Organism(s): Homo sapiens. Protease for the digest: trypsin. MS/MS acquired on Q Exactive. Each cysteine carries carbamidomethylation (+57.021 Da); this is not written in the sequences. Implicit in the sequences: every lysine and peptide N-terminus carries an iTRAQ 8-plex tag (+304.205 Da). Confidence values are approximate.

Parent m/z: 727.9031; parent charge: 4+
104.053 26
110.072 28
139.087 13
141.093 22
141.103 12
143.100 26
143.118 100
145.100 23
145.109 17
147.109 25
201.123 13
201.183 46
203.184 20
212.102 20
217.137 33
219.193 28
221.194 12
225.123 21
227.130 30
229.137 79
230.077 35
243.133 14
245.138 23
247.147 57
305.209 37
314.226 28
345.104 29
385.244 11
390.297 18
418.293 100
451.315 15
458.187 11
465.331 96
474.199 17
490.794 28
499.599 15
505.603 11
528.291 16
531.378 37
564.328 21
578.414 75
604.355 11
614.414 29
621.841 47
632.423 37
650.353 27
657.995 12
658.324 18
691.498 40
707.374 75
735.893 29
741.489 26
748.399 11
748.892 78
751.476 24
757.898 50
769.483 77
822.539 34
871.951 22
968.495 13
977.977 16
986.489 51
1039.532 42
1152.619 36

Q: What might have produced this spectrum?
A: {"IITHPNFN(+0.98)GNTLDNDIM(+15.99)LIK": "probable, 90%"}

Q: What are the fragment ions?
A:
m/z 418.293: b1
m/z 748.892: b11-H2O 2+
m/z 769.483: b4
m/z 707.374: b10 2+
m/z 986.489: b15 2+
m/z 757.898: b11 2+
m/z 621.841: b8 2+
m/z 305.209: cleaved tag
m/z 632.423: b3
m/z 531.378: b2
m/z 345.104: int(DND)
m/z 614.414: b3-H2O
m/z 110.072: imm. H
m/z 490.794: b6 2+
m/z 650.353: b9 2+
m/z 741.489: a4
m/z 104.053: imm. M
m/z 751.476: b4-H2O
m/z 871.951: b13 2+
m/z 564.328: b7 2+
m/z 390.297: a1
m/z 474.199: int(PNFN(+0.98))
m/z 977.977: b15-NH3 2+
m/z 451.315: y1
m/z 458.187: int(LDND)
m/z 385.244: b4 2+